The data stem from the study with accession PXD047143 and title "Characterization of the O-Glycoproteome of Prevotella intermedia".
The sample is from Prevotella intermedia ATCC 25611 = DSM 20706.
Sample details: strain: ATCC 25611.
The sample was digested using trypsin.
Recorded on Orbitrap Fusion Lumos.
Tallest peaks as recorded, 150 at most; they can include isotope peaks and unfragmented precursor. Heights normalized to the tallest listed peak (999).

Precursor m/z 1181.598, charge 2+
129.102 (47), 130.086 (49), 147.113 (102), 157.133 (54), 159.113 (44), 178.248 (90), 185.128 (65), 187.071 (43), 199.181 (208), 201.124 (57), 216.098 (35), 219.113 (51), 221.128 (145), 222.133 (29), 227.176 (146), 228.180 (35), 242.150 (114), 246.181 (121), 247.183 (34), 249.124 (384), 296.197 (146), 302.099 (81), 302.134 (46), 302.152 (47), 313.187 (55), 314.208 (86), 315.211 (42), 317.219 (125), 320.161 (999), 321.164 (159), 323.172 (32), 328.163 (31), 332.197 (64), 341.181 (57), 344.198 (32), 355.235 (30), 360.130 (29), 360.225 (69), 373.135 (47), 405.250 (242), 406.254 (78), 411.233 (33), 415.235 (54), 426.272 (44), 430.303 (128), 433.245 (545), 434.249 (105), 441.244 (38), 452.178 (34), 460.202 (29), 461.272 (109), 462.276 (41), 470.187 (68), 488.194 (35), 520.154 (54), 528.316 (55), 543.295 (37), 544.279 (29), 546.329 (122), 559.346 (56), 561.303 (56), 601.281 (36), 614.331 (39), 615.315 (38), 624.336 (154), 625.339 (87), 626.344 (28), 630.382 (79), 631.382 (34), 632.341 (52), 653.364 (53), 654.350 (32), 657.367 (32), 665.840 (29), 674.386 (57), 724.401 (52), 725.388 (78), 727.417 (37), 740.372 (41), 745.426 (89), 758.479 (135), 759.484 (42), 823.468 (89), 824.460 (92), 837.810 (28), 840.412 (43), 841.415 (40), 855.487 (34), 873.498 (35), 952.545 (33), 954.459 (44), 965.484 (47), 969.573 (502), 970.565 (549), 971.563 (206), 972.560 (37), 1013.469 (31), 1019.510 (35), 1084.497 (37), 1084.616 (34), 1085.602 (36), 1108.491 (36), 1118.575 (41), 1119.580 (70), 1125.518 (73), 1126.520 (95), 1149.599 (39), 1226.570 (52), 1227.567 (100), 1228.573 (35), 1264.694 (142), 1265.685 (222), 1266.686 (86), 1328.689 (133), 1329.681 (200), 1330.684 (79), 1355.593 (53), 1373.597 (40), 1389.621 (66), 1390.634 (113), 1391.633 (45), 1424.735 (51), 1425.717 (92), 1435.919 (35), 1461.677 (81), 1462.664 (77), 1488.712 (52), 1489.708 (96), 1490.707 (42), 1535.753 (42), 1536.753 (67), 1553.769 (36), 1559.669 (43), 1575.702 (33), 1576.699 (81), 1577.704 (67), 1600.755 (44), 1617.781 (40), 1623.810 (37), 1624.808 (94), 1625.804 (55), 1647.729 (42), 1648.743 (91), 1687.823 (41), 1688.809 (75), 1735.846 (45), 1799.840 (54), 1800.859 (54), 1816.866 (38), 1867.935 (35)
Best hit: TFAIIQAQC[+57.0215]PM[+15.9949]DPN[+0.9840]KAEIAVK - strong
Modifications: carbamidomethylation on C9, oxidation on M11 and deamidation on N14 | Calculated monoisotopic mass: 2361.1709 Da | Explained intensity: 55% | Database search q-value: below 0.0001 | Neutral mass: 2361.181 Da | Order not fixed by the main ion series: T1-F2, Q8-C9, P10-M11, P13-N14
Fragment matches:
320.161	b3+
970.565	y9+
433.245	b4+
249.124	b2+
405.250	a4+
199.181	II-CO internal
971.563	y9+ iso1
1329.681	y12+
321.164	b3+ iso1
227.176	II internal
221.128	a2+
758.479	y7+
430.303	y4+
317.219	y3+
546.329	b5+
246.181	y2+
242.150	IQ internal
434.249	b4+ iso1
147.113	y1+
1624.808	y15-CH4SO+
745.426	b7+
1330.684	y12+ iso1
630.382	y6+
406.254	a4+ iso1
1688.809	y15+
185.128	AI internal
332.197	FAI internal
674.386	b6+
341.181	PN[+0.9840]K internal
559.346	y5+
313.187	IQA internal
1625.804	y15-CH4SO+ iso1
528.316	b5-H2O+
415.235	b4-H2O+
520.154	C[+57.0215]PM[+15.9949]D internal
1799.840	y16-NH3+
157.133	AI-CO internal
219.113	FA internal
130.086	y1-NH3+
302.152	b3-H2O+
129.102	y1-H2O+
965.484	y17++
426.272	AIIQ internal
1600.755	y14-NH3+
759.484	y7+ iso1
1617.781	y14+
1149.599	prec-CH4SO++
441.244	IQAQ internal
1816.866	y16+
543.295	y10++
727.417	b7-H2O+
972.560	y9+ iso2
1553.769	y14-CH4SO+
228.180	II internal iso1
488.194	QAQC[+57.0215] internal
631.382	y6+ iso1
247.183	y2+ iso1
952.545	y9-H2O+
654.350	PN[+0.9840]KAEI internal
657.367	b6-NH3+
328.163	QAQ internal
355.235	IIQ internal
222.133	a2+ iso1